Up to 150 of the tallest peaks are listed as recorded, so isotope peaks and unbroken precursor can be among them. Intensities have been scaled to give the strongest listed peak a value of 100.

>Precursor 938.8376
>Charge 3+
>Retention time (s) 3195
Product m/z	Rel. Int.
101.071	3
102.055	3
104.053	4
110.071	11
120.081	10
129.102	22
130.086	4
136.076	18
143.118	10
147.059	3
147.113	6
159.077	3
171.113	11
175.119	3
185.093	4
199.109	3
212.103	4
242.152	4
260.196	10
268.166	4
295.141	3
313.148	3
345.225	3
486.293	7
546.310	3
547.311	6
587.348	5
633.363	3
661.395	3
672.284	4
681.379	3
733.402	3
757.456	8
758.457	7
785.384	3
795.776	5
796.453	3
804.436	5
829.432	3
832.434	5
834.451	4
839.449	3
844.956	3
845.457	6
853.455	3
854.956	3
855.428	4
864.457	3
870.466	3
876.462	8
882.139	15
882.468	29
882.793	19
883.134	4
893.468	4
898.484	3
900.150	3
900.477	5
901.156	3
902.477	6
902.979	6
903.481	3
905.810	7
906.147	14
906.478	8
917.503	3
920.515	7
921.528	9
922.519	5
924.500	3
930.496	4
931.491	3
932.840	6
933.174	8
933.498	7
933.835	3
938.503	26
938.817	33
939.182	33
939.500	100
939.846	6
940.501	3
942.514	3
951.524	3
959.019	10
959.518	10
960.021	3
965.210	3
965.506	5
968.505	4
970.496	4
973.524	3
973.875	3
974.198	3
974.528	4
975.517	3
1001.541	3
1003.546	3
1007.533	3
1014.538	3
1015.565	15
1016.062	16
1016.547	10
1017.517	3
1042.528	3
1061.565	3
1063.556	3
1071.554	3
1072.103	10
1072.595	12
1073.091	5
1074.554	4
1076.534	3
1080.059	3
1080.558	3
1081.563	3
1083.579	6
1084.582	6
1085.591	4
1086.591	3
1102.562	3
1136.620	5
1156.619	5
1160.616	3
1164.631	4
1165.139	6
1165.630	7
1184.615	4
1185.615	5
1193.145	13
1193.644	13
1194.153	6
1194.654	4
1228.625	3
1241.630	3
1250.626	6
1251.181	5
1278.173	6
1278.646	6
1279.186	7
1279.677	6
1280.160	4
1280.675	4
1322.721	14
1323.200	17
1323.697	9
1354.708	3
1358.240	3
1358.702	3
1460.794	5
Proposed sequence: VASGDGGQIIIDKAEEVLRTEFPELK
Confidence: 99%
Mods: none
Chemical formula: C124H204N32O42
Calculated mass: 2813.4811 Da
Mass error: +3.5 ppm
Matched intensity: 36%
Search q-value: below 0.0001
What each peak is: 101.071: imm Q, 102.055: imm E, 120.081: imm F, 129.102: y1-H2O, 130.086: y1-NH3, 143.118: a2, 147.113: y1, 171.113: b2, 260.196: y2, 486.293: y4, 633.363: y5, 672.284: b8, 785.384: b9, 844.956: y14^2, 845.457: y7-H2O, 882.139: y24^3, 882.468: y24^3 isotope, 893.468: y15-H2O^2, 898.484: b18^2, 902.477: y15^2, 902.979: y15^2 isotope, 903.481: y15^2 2nd isotope, 905.810: y25^3, 906.147: y25^3 isotope, 906.478: y25^3 2nd isotope, 932.840: p-H2O^3, 933.174: p-H2O^3 isotope, 959.019: y16^2, 959.518: y16^2 isotope, 960.021: y16^2 2nd isotope, 1001.541: y8-H2O, 1015.565: y17^2, 1016.062: y17^2 isotope, 1072.103: y18^2, 1164.631: y20^2, 1165.139: y20^2 isotope, 1193.145: y21^2, 1193.644: y21^2 isotope, 1194.153: y21^2 2nd isotope, 1194.654: y21^2 3rd isotope, 1278.173: b24^2, 1279.186: y23^2, 1279.677: y23^2 isotope, 1322.721: y24^2, 1358.240: y25^2

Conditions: Source species: Akkermansia muciniphila ATCC BAA-835. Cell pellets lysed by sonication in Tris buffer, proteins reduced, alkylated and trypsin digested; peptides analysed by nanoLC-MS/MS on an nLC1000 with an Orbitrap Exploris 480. Recorded for this sample: strain: MucT (ATCC BAA-835); material: cells; medium: basal medium; treatment: vehicle control; time: 21 h. Proteins were subjected to digestion with trypsin. The instrument was Orbitrap Exploris 480, and the fragmentation method was HCD.